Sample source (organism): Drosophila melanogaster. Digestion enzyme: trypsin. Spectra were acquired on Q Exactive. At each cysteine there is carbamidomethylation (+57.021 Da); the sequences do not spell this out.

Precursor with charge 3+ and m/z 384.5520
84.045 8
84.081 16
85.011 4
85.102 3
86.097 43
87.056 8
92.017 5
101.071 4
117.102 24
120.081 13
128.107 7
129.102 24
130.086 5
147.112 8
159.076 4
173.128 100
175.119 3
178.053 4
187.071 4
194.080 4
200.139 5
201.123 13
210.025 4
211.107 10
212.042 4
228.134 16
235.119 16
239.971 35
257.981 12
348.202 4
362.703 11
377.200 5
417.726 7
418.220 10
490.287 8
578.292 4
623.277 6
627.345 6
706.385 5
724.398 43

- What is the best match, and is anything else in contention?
  SIVQPHLTEK - 99%

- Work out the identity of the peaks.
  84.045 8 imm E-H2O
84.081 16 imm K-NH3
85.011 4 none
85.102 3 none
86.097 43 imm L/I
87.056 8 none
92.017 5 none
101.071 4 imm Q
117.102 24 none
120.081 13 none
128.107 7 none
129.102 24 y1-H2O
130.086 5 y1-NH3
147.112 8 y1
159.076 4 none
173.128 100 a2
175.119 3 none
178.053 4 none
187.071 4 none
194.080 4 none
200.139 5 internal VQ-CO
201.123 13 b2
210.025 4 none
211.107 10 none
212.042 4 none
228.134 16 internal VQ
235.119 16 internal PH
239.971 35 none
257.981 12 none
348.202 4 internal PHL
362.703 11 y6(2+)
377.200 5 y3
417.726 7 y7-H2O(2+)
418.220 10 y7-NH3(2+)
490.287 8 y4
578.292 4 internal PHLTE
623.277 6 none
627.345 6 y5
706.385 5 y6-H2O
724.398 43 y6

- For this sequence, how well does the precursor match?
  Expected m/z 384.5522; deviation -0.4 ppm.